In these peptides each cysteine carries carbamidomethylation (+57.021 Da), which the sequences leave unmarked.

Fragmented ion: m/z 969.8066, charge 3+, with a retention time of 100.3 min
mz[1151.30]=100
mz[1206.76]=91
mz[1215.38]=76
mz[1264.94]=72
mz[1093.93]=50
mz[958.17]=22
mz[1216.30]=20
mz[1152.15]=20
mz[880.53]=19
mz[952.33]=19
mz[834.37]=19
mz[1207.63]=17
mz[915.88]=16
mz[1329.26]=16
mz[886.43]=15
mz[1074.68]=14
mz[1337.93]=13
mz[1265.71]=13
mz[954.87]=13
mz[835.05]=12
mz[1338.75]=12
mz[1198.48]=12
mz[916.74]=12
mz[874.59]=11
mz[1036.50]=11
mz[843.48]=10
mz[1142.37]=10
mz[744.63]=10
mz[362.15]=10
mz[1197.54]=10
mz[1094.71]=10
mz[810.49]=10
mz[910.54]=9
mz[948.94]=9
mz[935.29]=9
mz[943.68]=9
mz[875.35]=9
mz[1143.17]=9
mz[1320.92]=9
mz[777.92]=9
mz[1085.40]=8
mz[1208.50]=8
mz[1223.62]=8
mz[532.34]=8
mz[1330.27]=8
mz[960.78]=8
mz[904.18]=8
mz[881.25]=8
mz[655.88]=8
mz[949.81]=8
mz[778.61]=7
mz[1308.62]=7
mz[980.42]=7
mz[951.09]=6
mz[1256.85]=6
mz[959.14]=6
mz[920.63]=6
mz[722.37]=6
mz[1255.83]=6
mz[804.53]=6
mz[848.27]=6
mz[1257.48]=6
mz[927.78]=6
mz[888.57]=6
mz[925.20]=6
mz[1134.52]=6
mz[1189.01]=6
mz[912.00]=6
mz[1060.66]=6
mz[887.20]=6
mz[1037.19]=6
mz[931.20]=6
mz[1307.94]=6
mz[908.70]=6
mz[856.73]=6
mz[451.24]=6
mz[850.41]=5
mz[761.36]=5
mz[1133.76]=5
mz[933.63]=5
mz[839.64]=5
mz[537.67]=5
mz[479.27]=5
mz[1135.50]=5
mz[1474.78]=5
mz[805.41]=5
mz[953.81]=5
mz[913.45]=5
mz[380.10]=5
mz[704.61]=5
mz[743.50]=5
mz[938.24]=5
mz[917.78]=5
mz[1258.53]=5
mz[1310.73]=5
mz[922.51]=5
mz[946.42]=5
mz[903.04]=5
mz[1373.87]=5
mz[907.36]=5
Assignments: 1151.30 y19^2+, 1215.38 y20^2+, 1264.94 y21^2+, 1093.93 y18^2+, 834.37 y14^2+, 915.88 y15^2+ or y23^3+, 1329.26 y22^2+, 1074.68 y9, 874.59 y7, 1036.50 y17^2+, 843.48 y21^3+, 362.15 b3-18, 810.49 y20^3+, 777.92 y13^2+, 1223.62 b10-17, 532.34 y4, 722.37 b6, 761.36 y6, 479.27 b4, 380.10 b3, 1310.73 y11
Possible identities:
* YSEVQDNLQYLEDHVTVINDKQEK | very strong
Cleavages seen: 13 of 23
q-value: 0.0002
From protein: Septation ring formation regulator EzrA (ezrA, A6QHQ1)
Location: 378-401
Protein's organism: Staphylococcus aureus

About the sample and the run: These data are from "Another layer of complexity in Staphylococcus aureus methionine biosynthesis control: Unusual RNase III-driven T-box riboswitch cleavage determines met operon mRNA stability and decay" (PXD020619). The sample was taken from Staphylococcus aureus subsp. aureus str. Newman. Recorded for this sample: strain: Newman; material: cells; medium: chemically defined medium without methionine; treatment: methionine addition after methionine deprivation; dose: 10 mM methionine; time: 60 min after methionine addition; method: Orbitrap Elite, label-free. The protease here was trypsin. Fragmentation: CID. Low-resolution MS/MS; allow 0.5 m/z on fragment masses.